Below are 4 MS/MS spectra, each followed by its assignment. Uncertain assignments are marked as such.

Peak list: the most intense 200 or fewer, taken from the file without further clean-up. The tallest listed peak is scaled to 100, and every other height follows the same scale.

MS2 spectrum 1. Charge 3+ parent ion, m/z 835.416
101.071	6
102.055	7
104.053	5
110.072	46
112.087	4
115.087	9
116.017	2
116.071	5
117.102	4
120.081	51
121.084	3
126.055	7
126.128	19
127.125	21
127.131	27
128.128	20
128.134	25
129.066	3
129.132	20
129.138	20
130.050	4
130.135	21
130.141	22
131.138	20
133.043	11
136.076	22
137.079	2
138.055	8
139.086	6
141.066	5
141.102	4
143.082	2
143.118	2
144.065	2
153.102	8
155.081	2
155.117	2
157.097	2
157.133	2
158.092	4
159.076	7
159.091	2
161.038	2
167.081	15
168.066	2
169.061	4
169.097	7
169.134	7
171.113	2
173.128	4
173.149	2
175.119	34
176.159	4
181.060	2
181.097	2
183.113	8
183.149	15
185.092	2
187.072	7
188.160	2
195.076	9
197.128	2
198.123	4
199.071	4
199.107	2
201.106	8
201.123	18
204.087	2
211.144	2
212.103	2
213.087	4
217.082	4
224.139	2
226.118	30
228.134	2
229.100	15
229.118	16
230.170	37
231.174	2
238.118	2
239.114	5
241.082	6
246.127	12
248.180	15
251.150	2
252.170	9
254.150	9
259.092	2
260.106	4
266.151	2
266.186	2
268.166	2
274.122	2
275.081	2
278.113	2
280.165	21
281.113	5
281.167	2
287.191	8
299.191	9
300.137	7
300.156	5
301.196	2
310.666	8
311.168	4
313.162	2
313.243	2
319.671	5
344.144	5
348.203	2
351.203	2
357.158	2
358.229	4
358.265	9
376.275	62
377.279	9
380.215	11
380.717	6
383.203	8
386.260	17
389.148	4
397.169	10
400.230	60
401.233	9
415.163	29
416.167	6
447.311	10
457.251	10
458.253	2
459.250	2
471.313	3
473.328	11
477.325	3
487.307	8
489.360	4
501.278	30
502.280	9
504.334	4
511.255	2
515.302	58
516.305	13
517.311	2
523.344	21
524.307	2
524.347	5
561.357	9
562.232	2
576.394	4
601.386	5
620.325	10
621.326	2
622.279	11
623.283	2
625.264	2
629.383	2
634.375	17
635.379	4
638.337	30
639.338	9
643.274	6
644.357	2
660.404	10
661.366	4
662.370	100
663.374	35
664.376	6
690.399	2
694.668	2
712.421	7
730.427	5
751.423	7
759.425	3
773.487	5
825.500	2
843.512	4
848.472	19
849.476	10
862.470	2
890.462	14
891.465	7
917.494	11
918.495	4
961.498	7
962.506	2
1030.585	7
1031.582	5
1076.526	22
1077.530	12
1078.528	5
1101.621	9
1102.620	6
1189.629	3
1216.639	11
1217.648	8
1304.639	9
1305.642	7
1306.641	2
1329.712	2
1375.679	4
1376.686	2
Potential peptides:
#1 (tmt)-GVEFPMADLDALS(ph)PIHTPQR picked at isotope +1 (secure)
Fragment ions:
101.071  Q immonium
102.055  E immonium
104.053  M immonium
110.072  H immonium
112.087  R-NH3 immonium
120.081  F immonium
121.084  F immonium iso1
126.128  reporter
127.125  reporter
127.131  reporter
128.128  reporter
128.134  reporter
129.132  reporter
129.138  reporter
130.135  reporter
130.141  reporter
131.138  reporter
158.092  y1-NH3+
159.076  int. AD-CO
171.113  int. TP-CO
175.119  y1+
181.097  int. TP-H2O
183.149  int. PI-CO
187.072  int. AD
198.123  int. PQ-CO
199.107  int. TP
201.106  int. PM-CO
201.123  int. VE-CO
211.144  int. PI
226.118  int. PQ
229.100  int. PM
229.118  int. VE
230.170  intact tag
231.174  intact tag iso1
239.114  int. HT
251.150  int. IH
287.191  b1+
300.137  int. PMA
300.156  int. ADL
310.666  y5-H2O++
311.168  y5-H2O++ iso1
319.671  y5++
344.144  int. DLD
348.203  int. PIH
358.265  a2+
383.203  y3-NH3+
386.260  b2+
400.230  y3+
401.233  y3+ iso1
415.163  int. PMAD
416.167  int. PMAD iso1
459.250  y8-H3PO4++
487.307  a3+
501.278  y4+
502.280  y4+ iso1
515.302  b3+
516.305  b3+ iso1
517.311  b3+ iso2
620.325  y5-H2O+
621.326  y5-H2O+ iso1
634.375  a4+
635.379  a4+ iso1
638.337  y5+
639.338  y5+ iso1
643.274  int. PMADLD
644.357  b4-H2O+
662.370  b4+
663.374  b4+ iso1
664.376  b4+ iso2
751.423  y6+
759.425  b5+
848.472  y7+
849.476  y7+ iso1
862.470  a6+
890.462  b6+
891.465  b6+ iso1
917.494  y8-H3PO4+
918.495  y8-H3PO4+ iso1
961.498  b7+
962.506  b7+ iso1
1030.585  y9-H3PO4+
1031.582  y9-H3PO4+ iso1
1076.526  b8+
1077.530  b8+ iso1
1078.528  b8+ iso2
1101.621  y10-H3PO4+
1102.620  y10-H3PO4+ iso1
1216.639  y11-H3PO4+
1217.648  y11-H3PO4+ iso1
1304.639  b10+
1305.642  b10+ iso1
1306.641  b10+ iso2
1375.679  b11+
1376.686  b11+ iso1

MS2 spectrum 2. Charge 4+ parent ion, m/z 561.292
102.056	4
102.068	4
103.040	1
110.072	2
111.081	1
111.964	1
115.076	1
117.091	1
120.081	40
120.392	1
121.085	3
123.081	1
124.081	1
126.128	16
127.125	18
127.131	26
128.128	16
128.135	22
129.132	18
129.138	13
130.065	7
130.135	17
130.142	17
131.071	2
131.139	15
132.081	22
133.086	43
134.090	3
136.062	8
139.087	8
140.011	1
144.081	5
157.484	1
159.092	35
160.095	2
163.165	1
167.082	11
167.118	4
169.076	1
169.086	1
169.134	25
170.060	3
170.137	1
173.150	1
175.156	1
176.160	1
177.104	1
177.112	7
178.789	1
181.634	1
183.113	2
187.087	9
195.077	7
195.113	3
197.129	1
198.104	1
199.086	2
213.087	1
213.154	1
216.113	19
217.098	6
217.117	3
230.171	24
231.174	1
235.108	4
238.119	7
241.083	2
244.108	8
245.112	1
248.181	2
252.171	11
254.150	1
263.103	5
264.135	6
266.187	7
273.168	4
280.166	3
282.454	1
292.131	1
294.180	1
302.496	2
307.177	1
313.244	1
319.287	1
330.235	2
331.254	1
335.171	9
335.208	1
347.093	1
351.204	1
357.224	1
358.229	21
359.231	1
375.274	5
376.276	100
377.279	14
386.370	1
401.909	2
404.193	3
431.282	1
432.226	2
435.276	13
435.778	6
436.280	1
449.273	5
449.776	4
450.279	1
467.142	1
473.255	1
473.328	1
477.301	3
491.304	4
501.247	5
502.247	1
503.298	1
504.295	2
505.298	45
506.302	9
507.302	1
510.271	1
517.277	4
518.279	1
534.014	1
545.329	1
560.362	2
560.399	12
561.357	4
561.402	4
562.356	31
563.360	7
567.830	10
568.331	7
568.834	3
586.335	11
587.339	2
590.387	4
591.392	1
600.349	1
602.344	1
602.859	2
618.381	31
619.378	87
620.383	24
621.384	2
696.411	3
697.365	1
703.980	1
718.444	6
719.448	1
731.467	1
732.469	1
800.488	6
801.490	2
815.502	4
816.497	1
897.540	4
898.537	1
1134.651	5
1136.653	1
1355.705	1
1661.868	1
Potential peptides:
#1 (tmt)-QFLIS(ph)PPAS(ph)PPVGWK(tmt) (secure)
Fragment ions:
120.081  F immonium
121.085  F immonium iso1
126.128  reporter
127.125  reporter
127.131  reporter
128.128  reporter
128.135  reporter
129.132  reporter
129.138  reporter
130.135  reporter
130.142  reporter
131.139  reporter
159.092  W immonium
160.095  W immonium iso1
167.118  int. PP-CO
169.134  int. PV-CO
170.137  int. PV-CO iso1
195.113  int. PP
197.129  int. PV
216.113  int. GW-CO
217.117  int. GW-CO iso1
230.171  intact tag
231.174  intact tag iso1
244.108  int. GW
245.112  int. GW iso1
254.150  int. PVG
273.168  y2-NH3++
294.180  int. PPV
330.235  a1+
351.204  int. PPVG
358.229  b1+
359.231  b1+ iso1
376.276  y1+
377.279  y1+ iso1
477.301  a2+
505.298  b2+
506.302  b2+ iso1
507.302  b2+ iso2
545.329  y2-NH3+
590.387  a3+
591.392  a3+ iso1
618.381  b3+
619.378  y3+
620.383  y3+ iso1
621.384  y3+ iso2
718.444  y4+
719.448  y4+ iso1
731.467  b4+
732.469  b4+ iso1
800.488  b5-H3PO4+
801.490  b5-H3PO4+ iso1
815.502  y5+
816.497  y5+ iso1
897.540  b6-H3PO4+
898.537  b6-H3PO4+ iso1

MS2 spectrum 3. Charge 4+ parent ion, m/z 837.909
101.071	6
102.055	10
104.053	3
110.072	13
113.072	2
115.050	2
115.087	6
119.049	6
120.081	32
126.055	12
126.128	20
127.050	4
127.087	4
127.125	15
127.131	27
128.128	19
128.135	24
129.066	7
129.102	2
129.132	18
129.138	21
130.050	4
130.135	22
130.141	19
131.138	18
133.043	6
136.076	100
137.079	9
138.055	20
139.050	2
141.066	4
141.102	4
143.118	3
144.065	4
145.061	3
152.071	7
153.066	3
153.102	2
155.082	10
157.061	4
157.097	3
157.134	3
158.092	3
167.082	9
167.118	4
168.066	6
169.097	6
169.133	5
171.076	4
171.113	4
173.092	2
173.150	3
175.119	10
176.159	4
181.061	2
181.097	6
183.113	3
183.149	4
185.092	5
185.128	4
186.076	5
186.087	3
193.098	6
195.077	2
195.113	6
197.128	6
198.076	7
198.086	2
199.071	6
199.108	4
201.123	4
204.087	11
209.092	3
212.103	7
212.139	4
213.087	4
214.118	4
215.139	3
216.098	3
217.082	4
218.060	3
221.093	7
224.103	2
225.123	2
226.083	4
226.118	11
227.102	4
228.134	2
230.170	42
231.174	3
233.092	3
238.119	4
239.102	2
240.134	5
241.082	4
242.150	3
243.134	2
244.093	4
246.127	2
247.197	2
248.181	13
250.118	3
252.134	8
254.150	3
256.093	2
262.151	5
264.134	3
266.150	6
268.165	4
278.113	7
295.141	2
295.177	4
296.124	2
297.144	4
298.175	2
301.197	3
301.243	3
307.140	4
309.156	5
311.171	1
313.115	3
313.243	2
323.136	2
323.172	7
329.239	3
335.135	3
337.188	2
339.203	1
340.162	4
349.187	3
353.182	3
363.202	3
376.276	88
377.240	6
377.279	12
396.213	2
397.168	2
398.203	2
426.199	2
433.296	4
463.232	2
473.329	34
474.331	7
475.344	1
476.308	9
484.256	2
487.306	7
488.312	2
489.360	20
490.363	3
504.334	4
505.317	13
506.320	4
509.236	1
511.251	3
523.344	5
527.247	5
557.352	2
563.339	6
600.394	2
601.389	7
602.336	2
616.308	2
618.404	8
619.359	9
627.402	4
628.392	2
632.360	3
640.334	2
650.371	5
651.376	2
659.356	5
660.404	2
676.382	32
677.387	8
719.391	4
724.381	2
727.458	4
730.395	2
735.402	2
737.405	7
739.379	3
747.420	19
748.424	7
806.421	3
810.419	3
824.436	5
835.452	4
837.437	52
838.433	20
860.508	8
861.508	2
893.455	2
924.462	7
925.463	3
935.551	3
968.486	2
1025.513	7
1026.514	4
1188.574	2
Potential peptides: unknown

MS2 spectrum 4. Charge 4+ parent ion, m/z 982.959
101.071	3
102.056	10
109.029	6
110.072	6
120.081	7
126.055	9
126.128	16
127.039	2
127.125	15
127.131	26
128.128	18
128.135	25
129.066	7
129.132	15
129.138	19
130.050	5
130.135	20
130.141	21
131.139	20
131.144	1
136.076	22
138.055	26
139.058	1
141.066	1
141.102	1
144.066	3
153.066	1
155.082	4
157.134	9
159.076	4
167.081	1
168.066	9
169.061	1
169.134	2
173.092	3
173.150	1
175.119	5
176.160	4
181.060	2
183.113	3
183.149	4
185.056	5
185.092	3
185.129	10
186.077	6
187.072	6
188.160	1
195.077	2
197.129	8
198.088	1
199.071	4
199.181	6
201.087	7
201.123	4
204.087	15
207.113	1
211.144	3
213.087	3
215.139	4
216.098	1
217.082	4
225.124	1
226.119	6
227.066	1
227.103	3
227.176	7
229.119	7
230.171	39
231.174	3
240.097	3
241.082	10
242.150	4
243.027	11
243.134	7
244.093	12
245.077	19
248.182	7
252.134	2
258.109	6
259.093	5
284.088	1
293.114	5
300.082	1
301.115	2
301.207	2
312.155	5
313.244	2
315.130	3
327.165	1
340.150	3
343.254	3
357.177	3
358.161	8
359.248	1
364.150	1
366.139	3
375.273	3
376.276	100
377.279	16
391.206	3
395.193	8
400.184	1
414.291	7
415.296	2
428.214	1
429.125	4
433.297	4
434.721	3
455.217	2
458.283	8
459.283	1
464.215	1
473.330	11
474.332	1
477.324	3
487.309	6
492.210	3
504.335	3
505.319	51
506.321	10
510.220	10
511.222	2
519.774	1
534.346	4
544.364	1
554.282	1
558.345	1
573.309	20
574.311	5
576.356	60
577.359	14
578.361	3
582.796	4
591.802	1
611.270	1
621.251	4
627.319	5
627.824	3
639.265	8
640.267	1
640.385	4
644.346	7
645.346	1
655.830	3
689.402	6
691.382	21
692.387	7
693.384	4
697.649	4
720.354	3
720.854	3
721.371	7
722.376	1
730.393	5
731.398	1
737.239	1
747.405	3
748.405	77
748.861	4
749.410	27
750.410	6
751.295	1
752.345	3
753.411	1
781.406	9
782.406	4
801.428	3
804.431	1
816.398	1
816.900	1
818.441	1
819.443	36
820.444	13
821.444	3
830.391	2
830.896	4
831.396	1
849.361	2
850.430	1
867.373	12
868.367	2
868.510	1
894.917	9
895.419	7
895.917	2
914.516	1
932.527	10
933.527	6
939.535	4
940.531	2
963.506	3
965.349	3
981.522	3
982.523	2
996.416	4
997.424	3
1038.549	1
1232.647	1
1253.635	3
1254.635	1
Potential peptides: none found

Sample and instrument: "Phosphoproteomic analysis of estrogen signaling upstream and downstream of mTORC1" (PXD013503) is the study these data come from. Sampled organism(s): Homo sapiens. The mass spectrometer was Q Exactive.